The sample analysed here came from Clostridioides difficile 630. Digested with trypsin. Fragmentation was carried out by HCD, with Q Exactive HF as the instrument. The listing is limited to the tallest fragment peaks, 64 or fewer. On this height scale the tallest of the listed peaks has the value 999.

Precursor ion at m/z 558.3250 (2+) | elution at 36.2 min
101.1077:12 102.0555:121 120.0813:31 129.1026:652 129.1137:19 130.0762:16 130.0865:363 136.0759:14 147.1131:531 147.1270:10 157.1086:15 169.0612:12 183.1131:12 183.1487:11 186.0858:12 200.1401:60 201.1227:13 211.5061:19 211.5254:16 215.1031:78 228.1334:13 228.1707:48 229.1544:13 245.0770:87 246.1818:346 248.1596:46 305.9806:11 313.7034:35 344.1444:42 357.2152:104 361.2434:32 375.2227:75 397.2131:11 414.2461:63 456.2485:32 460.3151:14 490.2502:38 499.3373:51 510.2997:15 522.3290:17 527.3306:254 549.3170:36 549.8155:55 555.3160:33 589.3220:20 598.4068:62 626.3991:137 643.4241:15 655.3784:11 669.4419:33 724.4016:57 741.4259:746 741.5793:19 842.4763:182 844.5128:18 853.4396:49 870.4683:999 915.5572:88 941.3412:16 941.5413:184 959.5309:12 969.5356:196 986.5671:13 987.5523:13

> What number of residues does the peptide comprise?
The peptide has 10 residues.

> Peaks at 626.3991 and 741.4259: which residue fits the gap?
A residue mass of 115.0269, that of aspartate (D), matches the observed gap of 115.0268.

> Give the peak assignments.
147.1131: y1 +K, 246.1818: y2 +V, 375.2227: y3 +E, 490.2502: y4 +D, 589.3220: y5 +V, 414.2461: b4, 527.3306: b5 +I, 626.3991: b6 +V, 313.7034: b6^2, 741.4259: b7 +D, 870.4683: b8 +E, 969.5356: b9 +V, 129.1026: y1-H2O, 130.0865: y1-NH3, 228.1707: y2-H2O, 229.1544: y2-NH3, 357.2152: y3-H2O, 510.2997: b5-NH3, 724.4016: b7-NH3, 853.4396: b8-NH3, 129.1137: a1, 499.3373: a5, 598.4068: a6, 842.4763: a8, 941.5413: a9, 549.3170: precursor-H2O^2, 549.8155: precursor-NH3^2, 183.1131: int(SL-H2O), 201.1227: int(SL), 215.1031: int(VD), 245.0770: int(DE), 344.1444: int(VDE), 101.1077: imm. K, 102.0555: imm. E

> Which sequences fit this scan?
RGSLIVDEVK
Confidence in the match: 99%

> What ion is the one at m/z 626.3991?
For m/z 626.3991, the assignment is b6: the first 6 residues (RGSLIV), charge 1+.